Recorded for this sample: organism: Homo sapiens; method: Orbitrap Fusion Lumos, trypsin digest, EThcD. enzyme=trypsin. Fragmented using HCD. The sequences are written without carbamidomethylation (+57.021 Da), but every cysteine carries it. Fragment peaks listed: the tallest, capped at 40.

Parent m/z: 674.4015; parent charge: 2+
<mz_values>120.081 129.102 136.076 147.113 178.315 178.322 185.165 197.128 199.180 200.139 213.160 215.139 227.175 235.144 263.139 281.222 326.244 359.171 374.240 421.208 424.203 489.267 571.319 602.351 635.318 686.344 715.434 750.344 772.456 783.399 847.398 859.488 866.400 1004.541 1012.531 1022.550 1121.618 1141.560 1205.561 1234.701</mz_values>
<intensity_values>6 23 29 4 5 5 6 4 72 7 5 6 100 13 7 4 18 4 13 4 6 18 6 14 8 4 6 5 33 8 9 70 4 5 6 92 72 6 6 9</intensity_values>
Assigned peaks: 227.175: b2; 1022.550: y9; 1121.618: y10; 199.180: a2; 859.488: y8; 772.456: y7; 136.076: immonium Y; 129.102: y1-18; 326.244: b3; 489.267: y4; 602.351: y5; 374.240: y3; 235.144: int(VY-28); 1234.701: y11; 263.139: int(VY); 185.165: int(LV-28); 715.434: y6; 1004.541: y9-18; 213.160: int(LV); 147.113: y1; 421.208: int(YSGL)
Rank 1: ILVYSGLIDNLK - 0.99
Modifications: none; Elemental formula: C63H106N14O18; Calculated mass: 1346.7810 Da; Precursor error: +5.6 ppm; Share of listed intensity explained: 85%; Bond coverage: 10 of 11; Measured neutral mass: 1346.788 Da; Residues the ladder does not order: N10-L11
Further peaks fit a co-eluting peptide: IKGLELGADDYLAKPFNPDELM(+15.99)AR (4+), giving 635.318: y5; 750.344: y6; 847.398: y7; 1012.531: b10; 1205.561: y10